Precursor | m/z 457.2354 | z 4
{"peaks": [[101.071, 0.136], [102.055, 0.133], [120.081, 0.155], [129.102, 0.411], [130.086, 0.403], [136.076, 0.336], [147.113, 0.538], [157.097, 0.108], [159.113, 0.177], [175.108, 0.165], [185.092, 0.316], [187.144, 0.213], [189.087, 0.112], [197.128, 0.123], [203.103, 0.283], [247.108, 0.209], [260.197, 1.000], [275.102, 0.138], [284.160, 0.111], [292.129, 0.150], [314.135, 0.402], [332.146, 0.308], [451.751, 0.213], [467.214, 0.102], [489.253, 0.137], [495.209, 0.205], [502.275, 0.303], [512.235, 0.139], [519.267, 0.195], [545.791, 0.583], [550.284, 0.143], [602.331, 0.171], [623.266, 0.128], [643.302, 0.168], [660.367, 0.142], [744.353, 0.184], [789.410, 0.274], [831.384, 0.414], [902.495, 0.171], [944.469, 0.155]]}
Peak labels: [(147.113, "y1 +K"), (260.197, "y2 +I"), (660.367, "y5 +ERD"), (789.410, "y6 +E"), (902.495, "y7 +L"), (451.751, "y7^2"), (502.275, "y8^2 +T"), (545.791, "y9^2 +S"), (602.331, "y10^2 +L"), (203.103, "b2 +TT"), (332.146, "b3 +E"), (495.209, "b4 +Y"), (623.266, "b5 +Q"), (129.102, "y1-H2O"), (130.086, "y1-NH3"), (185.092, "b2-H2O"), (314.135, "b3-H2O"), (175.108, "a2"), (467.214, "a4"), (189.087, "internal-ST"), (292.129, "internal-YQ"), (101.071, "Q immonium"), (102.055, "E immonium"), (136.076, "Y immonium")]
Proposed peptide: TTEYQLSTLEERDIK
Estimated confidence: 0.99
Mods: none
Elemental formula: C78H128N20O30
Backbone bonds with an ion: 11 of 14
Measured neutral mass: 1824.912 Da
Residues whose order the peaks leave open: E11-D13

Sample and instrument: organism=Homo sapiens. Sample details: material: colorectal tissue, microdissected cells (FFPE); clinical group: adenoma. The sample was digested using trypsin. Acquired with HCD fragmentation.